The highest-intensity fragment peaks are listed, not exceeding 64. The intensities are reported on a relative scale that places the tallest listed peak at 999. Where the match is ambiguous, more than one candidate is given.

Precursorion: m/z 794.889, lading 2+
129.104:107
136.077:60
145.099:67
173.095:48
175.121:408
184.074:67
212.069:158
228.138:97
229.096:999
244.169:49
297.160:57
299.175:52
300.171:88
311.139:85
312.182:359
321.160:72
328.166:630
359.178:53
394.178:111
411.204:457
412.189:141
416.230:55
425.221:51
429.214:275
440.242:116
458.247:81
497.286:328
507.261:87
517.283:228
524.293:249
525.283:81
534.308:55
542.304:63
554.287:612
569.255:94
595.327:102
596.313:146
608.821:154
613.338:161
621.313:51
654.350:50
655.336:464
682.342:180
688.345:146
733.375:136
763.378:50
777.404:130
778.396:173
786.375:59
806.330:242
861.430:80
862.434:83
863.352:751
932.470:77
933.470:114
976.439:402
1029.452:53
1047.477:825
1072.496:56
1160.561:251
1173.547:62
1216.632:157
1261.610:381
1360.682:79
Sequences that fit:
1. NNVTIAIGC(+47.98)TGGQHR 0.90
Mods: trioxidation on C9
Elemental formula: C62H105N23O24S
Monoisotopic mass: 1587.7424 Da
Intensity explained: 70%
Bond coverage: 12 of 14
Order not fixed by the main ion series: none
Identified fragments:
129.104:107 none
136.077:60 none
145.099:67 none
173.095:48 none
175.121:408 y1+
184.074:67 none
212.069:158 b2-NH3+
228.138:97 none
229.096:999 b2+
244.169:49 none
297.160:57 none
299.175:52 none
300.171:88 a3+
311.139:85 b3-NH3+
312.182:359 y2+
321.160:72 none
328.166:630 b3+
359.178:53 none
394.178:111 none
411.204:457 b4-H2O+
412.189:141 b4-NH3+
416.230:55 none
425.221:51 none
429.214:275 b4+
440.242:116 y3+
458.247:81 none
497.286:328 none
507.261:87 none
517.283:228 none
524.293:249 b5-H2O+
525.283:81 none
534.308:55 none
542.304:63 b5+
554.287:612 y5+
569.255:94 none
595.327:102 b6-H2O+
596.313:146 b6-NH3+
608.821:154 none
613.338:161 b6+
621.313:51 none
654.350:50 none
655.336:464 y6+
682.342:180 none
688.345:146 none
733.375:136 none
763.378:50 none
777.404:130 none
778.396:173 none
786.375:59 precursor-NH3++
806.330:242 y7+
861.430:80 none
862.434:83 none
863.352:751 y8+
932.470:77 none
933.470:114 none
976.439:402 y9+
1029.452:53 none
1047.477:825 y10+
1072.496:56 none
1160.561:251 y11+
1173.547:62 none
1216.632:157 none
1261.610:381 y12+
1360.682:79 y13+

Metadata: Conditions of this sample: material: bacterial cells; medium: meat simulation medium; time: exponential growth phase. Protein digestion was performed with trypsin. Acquired on Q Exactive HF-X with HCD.